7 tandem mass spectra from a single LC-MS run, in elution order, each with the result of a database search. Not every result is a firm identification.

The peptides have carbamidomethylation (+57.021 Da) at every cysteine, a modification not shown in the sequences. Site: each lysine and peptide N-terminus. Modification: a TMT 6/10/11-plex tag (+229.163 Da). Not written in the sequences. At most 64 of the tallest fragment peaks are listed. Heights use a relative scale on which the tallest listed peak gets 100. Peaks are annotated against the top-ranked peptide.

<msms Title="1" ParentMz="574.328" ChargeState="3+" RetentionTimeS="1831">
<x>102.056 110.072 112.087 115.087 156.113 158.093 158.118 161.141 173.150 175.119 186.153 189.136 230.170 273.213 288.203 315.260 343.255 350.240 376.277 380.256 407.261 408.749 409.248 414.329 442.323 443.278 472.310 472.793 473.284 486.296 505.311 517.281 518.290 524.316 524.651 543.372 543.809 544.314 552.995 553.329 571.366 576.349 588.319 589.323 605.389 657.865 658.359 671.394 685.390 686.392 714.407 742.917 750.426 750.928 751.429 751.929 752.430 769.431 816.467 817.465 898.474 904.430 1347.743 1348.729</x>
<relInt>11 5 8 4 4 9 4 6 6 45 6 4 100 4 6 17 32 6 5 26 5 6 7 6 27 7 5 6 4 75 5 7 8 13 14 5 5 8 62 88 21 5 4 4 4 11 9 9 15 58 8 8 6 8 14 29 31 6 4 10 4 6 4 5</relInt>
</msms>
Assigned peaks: 175.119 is y1 +R | 288.203 is y2 +I | 380.256 is y4²⁺ +NK | 518.290 is y6²⁺ +M(ox)E | 343.255 is b1 +L | 442.323 is b2 +V | 571.366 is b3 +E | 686.392 is b4 +D | 158.093 is y1-NH3 | 486.296 is y6-CH4SO²⁺ | 769.431 is b5-CH4SO | 898.474 is b6-CH4SO | 315.260 is a1 | 414.329 is a2 | 543.372 is a3 | 552.995 is precursor-CH4SO³⁺ | 102.056 is imm(E) | 112.087 is imm(R-NH3) | 230.170 is tag ion | 553.329 is precursor-CH4SO³⁺ M+1
Peptide call: LVEDM(ox)ENKIR
ID confidence: very high
Calculated monoisotopic mass: 1719.9595 Da | Stretches of unproven order: M5-E6, N7-K8

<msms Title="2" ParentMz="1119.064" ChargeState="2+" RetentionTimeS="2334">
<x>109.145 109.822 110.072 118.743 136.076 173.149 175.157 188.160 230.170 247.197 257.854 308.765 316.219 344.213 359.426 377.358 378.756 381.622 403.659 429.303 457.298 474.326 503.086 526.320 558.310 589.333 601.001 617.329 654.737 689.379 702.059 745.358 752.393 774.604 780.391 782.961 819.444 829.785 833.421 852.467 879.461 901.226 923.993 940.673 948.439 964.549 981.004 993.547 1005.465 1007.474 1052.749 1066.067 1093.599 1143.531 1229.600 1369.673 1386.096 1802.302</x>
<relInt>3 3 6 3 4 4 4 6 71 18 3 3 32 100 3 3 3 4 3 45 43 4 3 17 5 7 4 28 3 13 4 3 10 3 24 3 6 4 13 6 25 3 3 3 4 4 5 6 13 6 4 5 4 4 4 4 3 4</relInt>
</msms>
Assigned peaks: nothing assigned
Peptide call: no peptide assigned

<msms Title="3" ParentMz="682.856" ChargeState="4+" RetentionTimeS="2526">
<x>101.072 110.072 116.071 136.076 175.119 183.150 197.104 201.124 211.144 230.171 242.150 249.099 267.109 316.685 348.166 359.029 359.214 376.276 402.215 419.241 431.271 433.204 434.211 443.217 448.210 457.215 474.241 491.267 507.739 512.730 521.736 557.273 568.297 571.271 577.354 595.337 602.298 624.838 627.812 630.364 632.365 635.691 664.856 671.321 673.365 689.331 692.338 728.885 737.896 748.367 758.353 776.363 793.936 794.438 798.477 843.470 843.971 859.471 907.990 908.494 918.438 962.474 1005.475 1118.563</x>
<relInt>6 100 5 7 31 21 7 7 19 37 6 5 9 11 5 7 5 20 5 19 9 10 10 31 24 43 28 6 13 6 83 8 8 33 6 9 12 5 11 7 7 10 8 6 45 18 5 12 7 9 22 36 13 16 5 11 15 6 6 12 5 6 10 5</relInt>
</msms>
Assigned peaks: nothing assigned
Peptide call: no peptide assigned

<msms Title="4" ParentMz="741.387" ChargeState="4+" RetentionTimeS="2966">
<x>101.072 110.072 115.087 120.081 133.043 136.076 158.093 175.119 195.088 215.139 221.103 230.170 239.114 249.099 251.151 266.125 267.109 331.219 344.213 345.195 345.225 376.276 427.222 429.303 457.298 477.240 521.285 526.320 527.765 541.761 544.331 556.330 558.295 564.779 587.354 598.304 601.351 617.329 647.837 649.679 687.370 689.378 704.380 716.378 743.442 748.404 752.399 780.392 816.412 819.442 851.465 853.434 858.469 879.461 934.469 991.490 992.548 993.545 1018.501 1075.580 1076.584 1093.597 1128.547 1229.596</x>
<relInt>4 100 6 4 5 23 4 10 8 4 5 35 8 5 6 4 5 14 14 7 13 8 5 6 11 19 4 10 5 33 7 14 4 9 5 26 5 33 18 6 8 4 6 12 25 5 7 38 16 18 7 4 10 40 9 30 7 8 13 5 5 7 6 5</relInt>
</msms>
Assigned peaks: nothing assigned
Peptide call: no peptide assigned
Part of the spectrum fits: NICYVITHGDAKDQE (3+), giving 457.298 is b2 | 617.329 is b3 | 748.404 is y4 | 780.392 is b4 | 819.442 is y5 | 879.461 is b5 | 934.469 is y6 | 991.490 is y7 | 992.548 is b6 | 1093.597 is b7 | 1128.547 is y8 | 1229.596 is y9

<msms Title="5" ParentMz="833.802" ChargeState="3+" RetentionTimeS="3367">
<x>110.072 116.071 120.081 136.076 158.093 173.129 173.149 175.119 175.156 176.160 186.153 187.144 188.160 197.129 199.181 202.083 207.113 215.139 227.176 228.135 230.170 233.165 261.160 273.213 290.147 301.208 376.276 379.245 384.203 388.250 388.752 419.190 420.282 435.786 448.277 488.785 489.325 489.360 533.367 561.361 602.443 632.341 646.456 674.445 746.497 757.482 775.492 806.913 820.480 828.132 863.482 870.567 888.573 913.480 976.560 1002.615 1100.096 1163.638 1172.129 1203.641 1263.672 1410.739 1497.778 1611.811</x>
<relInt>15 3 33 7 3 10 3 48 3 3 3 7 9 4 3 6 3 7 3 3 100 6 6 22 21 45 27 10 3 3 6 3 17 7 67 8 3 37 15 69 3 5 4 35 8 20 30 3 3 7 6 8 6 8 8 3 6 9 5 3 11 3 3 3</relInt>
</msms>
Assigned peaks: 175.119 is y1 +R | 290.147 is y2 +D | 419.190 is y3 +E | 863.482 is y5 +SK | 976.560 is y6 +L | 488.785 is y6²⁺ | 1263.672 is y9 +GTE | 632.341 is y9²⁺ | 1410.739 is y10 +F | 1497.778 is y11 +S | 1611.811 is y12 +N | 913.480 is y14²⁺ +TI | 1100.096 is y17²⁺ +FII | 301.208 is b1 +A | 448.277 is b2 +F | 561.361 is b3 +I | 674.445 is b4 +I | 775.492 is b5 +T | 888.573 is b6 +I | 1002.615 is b7 +N | 158.093 is y1-NH3 | 757.482 is b5-H2O | 870.567 is b6-H2O | 273.213 is a1 | 420.282 is a2 | 533.367 is a3 | 828.132 is precursor-NH3³⁺ | 187.144 is IT-CO internal | 197.129 is IT-H2O internal | 199.181 is II-CO internal | 202.083 is NS internal | 215.139 is IT internal | 227.176 is II internal | 228.135 is IN internal | 233.165 is FI-CO internal | 261.160 is FI internal | 120.081 is imm(F) | 230.170 is tag ion
Peptide call: AFIITINSFGTELSKEDR
ID confidence: very high
Calculated monoisotopic mass: 2498.3786 Da | Stretches of unproven order: G10-E12, S14-K15

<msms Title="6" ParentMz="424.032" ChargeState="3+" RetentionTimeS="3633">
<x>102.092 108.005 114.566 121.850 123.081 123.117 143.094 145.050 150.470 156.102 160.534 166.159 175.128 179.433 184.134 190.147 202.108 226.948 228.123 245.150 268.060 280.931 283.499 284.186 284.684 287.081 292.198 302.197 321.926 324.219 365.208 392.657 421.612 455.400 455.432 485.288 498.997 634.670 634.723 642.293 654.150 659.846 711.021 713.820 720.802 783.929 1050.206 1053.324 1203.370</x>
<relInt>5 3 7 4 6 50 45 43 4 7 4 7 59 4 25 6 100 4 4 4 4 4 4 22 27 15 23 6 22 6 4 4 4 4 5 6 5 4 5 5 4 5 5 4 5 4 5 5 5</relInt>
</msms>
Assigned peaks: nothing assigned
Peptide call: none found

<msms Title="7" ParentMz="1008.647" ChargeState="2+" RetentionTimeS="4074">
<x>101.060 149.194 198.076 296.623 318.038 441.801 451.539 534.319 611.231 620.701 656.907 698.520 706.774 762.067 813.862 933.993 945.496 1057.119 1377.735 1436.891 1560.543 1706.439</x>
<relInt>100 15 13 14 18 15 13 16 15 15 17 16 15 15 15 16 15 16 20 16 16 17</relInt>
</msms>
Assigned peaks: nothing assigned
Peptide call: unidentified

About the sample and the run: The sample comes from Mus musculus. Proteome profiling of tibialis anterior muscle from wild-type C57BL/6 mice and two dystrophin-deficient Duchenne muscular dystrophy models (mdx and mdx52) at three ages, with three mice per group. Each age was analysed as one TMT10 set containing all three genotypes, then fractionated by peptide isoelectric focusing. The proteins underwent trypsin digestion. Precursors were fragmented using HCD; instrument: Q Exactive.